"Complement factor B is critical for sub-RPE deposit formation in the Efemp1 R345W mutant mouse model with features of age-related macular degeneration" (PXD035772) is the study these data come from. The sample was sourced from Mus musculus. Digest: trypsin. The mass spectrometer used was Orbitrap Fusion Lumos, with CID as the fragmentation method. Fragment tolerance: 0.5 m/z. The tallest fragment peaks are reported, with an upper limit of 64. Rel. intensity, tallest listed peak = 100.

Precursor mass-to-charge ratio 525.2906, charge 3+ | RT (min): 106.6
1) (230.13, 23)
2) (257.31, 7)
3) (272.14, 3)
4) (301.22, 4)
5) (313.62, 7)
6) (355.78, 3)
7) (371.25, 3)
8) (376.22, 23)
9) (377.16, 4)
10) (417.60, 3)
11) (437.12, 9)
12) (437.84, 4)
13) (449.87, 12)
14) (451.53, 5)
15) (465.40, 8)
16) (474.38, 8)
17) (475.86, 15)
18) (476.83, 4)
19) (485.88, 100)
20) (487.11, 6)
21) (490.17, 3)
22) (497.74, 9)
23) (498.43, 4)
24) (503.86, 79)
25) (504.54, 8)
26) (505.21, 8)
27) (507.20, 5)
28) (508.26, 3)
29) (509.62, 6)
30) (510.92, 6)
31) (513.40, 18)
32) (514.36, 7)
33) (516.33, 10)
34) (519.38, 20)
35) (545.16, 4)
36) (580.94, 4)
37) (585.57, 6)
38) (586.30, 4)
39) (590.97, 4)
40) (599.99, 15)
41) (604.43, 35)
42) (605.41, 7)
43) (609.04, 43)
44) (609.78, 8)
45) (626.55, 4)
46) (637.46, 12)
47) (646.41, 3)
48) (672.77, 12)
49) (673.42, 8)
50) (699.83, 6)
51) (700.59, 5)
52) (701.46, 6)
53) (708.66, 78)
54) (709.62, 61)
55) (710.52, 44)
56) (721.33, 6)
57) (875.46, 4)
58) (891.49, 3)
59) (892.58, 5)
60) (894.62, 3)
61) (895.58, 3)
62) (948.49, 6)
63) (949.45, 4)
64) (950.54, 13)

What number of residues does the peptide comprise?
The peptide has 9 residues.

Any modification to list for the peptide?
Yes. Reportable: a TMT 6/10/11-plex tag on the N-terminus, oxidation on M4 and a TMT 6/10/11-plex tag on K9.

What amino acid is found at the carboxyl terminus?
Lysine, K.

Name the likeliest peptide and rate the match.
(+229.16)-FHAM(+15.99)DTLHK(+229.16)
Match confidence: good

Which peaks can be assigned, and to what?
376.22 → y1
513.40 → y2
519.38 → parent-H2O 3+
599.99 → b8 2+
626.55 → y3
948.49 → b6
949.45 → b6 iso1

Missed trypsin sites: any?
No missed cleavages.